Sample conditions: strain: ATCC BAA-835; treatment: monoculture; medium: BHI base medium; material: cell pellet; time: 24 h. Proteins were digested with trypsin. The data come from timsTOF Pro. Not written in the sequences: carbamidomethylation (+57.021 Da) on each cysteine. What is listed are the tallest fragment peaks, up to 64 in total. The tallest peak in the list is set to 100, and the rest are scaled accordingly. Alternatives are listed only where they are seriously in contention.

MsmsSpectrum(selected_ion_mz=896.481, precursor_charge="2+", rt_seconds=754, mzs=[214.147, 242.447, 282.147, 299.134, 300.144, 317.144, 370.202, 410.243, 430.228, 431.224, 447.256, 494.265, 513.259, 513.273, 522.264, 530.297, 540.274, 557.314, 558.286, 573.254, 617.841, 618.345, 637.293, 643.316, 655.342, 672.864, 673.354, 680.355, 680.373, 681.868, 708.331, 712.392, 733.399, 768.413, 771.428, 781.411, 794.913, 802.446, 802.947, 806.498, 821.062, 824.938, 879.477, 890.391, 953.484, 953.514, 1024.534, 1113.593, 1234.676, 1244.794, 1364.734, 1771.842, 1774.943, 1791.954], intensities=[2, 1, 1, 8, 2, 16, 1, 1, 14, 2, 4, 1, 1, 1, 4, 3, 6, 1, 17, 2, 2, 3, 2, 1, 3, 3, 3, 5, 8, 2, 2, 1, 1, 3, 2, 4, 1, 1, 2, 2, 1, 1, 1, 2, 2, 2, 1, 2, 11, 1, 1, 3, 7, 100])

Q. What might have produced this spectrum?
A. STQIQPIATATPEHVAK
Certainty: 0.99
Competing matches: none in contention

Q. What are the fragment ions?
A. 680.373 y6; 781.411 y7; 953.514 y9; 1024.534 y10; 1234.676 y12; 617.841 y12++; 681.868 y13++; 802.446 y15++; 317.144 b3; 430.228 b4; 558.286 b5; 655.342 b6; 768.413 b7; 672.864 y13-H2O++; 673.354 y13-NH3++; 299.134 b3-H2O; 540.274 b5-H2O; 1791.954 p; 802.947 y15++ M+1

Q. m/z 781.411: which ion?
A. At m/z 781.411 the ion is y7, which denotes the last 7 residues (TPEHVAK), charge 1+.